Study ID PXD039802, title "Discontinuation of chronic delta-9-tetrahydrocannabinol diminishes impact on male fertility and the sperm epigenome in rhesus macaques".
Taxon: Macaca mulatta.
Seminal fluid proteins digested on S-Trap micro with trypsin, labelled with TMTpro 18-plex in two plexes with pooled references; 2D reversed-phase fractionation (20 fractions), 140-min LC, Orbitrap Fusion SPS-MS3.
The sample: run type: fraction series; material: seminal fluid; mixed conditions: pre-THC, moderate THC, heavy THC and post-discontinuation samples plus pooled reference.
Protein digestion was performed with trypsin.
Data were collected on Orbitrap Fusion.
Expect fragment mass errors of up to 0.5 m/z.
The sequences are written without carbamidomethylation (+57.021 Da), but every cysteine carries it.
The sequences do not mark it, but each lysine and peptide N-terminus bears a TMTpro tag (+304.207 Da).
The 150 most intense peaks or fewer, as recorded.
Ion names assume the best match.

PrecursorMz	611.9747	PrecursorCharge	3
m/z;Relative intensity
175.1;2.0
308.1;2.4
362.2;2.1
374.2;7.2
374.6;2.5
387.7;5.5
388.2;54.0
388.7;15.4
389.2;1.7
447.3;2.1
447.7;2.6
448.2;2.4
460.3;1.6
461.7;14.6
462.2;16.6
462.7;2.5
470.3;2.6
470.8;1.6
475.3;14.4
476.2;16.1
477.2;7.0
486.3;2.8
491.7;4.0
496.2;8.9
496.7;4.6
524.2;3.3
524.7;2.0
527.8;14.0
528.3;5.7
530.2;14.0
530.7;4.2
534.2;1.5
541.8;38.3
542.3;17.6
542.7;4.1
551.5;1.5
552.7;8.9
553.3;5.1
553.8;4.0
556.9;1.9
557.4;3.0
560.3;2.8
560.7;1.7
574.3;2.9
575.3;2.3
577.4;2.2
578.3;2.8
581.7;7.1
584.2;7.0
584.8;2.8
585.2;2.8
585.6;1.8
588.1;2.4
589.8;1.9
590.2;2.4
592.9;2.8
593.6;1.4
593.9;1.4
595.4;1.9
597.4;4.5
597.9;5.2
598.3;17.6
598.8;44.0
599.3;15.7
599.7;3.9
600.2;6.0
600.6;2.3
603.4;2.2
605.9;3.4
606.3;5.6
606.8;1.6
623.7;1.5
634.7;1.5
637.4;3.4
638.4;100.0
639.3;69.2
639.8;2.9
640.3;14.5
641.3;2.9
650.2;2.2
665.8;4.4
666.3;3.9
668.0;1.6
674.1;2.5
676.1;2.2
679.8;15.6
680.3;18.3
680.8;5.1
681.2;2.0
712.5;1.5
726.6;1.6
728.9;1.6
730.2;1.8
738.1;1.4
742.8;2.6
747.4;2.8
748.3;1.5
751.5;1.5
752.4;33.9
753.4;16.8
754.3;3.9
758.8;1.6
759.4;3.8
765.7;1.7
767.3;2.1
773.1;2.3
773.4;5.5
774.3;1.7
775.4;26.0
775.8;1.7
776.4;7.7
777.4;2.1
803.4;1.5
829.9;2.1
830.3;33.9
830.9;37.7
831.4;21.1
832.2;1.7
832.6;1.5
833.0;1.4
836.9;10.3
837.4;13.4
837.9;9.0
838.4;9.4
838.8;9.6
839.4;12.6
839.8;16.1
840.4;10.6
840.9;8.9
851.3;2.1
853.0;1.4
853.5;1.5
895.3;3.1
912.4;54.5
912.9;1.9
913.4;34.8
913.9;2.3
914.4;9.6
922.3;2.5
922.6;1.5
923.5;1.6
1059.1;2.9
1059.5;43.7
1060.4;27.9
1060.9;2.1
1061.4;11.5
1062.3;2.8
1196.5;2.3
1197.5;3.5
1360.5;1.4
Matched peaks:
- 362.2: b1
- 388.2: b4²⁺
- 462.2: b5²⁺
- 475.3: b2
- 476.2: y3
- 477.2: y3 M+1
- 530.2: y7²⁺
- 541.8: b6²⁺
- 598.3: b7²⁺
- 598.8: y8²⁺
- 638.4: b3
- 639.3: y4
- 679.8: b8²⁺
- 752.4: y5
- 753.4: y5 M+1
- 773.1: b9²⁺
- 775.4: b4
- 830.9: b10²⁺
- 912.4: y6
- 1059.5: y7
- 1060.4: y7 M+1
- 1196.5: y8
Best match: GLYHFCLYWDR
Confidence: 99%
Also possible: -
Elemental formula: C81[13C]7H121N19[15N]2O20S
Theoretical neutral mass: 1832.8993 Da
Share of listed intensity explained: 51%
Bonds covered: 10 of 10
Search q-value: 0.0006
Measured neutral mass: 1832.902 Da
Residues whose order the peaks leave open: none